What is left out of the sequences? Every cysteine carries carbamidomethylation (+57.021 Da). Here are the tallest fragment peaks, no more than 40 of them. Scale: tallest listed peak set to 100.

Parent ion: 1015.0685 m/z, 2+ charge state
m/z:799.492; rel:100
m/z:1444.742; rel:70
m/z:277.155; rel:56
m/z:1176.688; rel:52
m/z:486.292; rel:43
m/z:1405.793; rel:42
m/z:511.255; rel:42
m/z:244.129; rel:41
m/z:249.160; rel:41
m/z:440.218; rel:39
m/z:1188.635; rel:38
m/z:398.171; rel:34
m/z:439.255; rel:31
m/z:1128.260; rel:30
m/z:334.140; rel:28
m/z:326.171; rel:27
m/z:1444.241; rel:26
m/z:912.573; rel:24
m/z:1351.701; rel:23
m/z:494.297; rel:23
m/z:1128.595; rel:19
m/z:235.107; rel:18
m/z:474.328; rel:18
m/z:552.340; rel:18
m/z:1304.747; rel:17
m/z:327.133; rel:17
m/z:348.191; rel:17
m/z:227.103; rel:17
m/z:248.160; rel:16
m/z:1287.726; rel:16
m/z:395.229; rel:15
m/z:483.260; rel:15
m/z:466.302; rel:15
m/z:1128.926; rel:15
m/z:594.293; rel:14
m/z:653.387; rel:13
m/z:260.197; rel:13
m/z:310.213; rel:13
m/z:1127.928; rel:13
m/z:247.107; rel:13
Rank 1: IYYALTQYTLPLDLITK
Probability correct: 0.99
Lower-ranked matches: none in contention
Precursor error: +2.0 ppm; Protein match: GH01576p (msk, Q86NK4); Taxon: Drosophila melanogaster; Observed mass: 2028.122 Da; Order not shown by the fragments: I1-Y2, Y8-T9, P11-D13, T16-K17
Fragment ions: 235.107 internal YA, 248.160 y2+, 249.160 a2+, 277.155 b2+, 326.171 internal PLD, 327.133 internal YY, 348.191 internal YAL, 398.171 internal YYA, 439.255 internal LPLD, 440.218 b3+, 474.328 y4+, 483.260 a4+, 511.255 b4+, 552.340 internal PLDLI, 653.387 internal PLDLIT, 799.492 y7+, 912.573 y8+, 1176.688 y10+, 1287.726 y11-NH3+, 1304.747 y11+, 1405.793 y12+

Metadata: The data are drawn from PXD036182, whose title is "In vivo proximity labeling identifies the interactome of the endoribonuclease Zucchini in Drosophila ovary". Sample from Drosophila melanogaster. Experimental condition: material: ovary; genotype: transgenic Zucchini-TurboID; treatment: bait: Zucchini-TurboID; extract: streptavidin-enriched biotinylated peptides. Protease for the digest: trypsin. The mass spectrometer used was Orbitrap Eclipse, with HCD as the fragmentation method.